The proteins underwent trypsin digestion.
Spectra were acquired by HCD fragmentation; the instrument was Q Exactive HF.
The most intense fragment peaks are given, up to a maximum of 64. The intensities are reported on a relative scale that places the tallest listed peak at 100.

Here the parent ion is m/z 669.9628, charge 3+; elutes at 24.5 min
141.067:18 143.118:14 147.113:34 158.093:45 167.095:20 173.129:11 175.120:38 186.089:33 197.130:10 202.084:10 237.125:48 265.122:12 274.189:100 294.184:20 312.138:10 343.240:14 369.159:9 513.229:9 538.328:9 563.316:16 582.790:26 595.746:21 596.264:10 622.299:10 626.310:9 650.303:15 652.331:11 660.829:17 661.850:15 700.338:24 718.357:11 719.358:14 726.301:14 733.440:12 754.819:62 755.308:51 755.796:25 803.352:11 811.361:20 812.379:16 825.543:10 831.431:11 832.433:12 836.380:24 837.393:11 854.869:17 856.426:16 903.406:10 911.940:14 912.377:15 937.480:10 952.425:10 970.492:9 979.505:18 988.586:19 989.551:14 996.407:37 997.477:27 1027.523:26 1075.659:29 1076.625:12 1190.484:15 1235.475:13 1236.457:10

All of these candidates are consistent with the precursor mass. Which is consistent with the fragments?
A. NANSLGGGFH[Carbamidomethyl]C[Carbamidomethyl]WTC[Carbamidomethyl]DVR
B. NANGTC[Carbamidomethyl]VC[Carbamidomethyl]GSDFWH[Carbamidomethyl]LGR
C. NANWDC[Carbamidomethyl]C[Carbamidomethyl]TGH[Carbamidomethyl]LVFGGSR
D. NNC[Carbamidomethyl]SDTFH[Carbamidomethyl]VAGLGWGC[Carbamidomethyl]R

Candidate A, NANSLGGGFH[Carbamidomethyl]C[Carbamidomethyl]WTC[Carbamidomethyl]DVR. Ion matches (b and y): 12 for A, 3 for B, 3 for C and 1 for D.

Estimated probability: 0.90
Identified fragments: y2 (274.189); y12++ (754.819); a2 (158.093); y1 (175.120); y7 (996.407); b2 (186.089); y6 (836.380); y8++ (595.746); y13++ (811.361); y14++ (854.869); y8 (1190.484); y5 (650.303); y11++ (726.301); b4-H2O (369.159)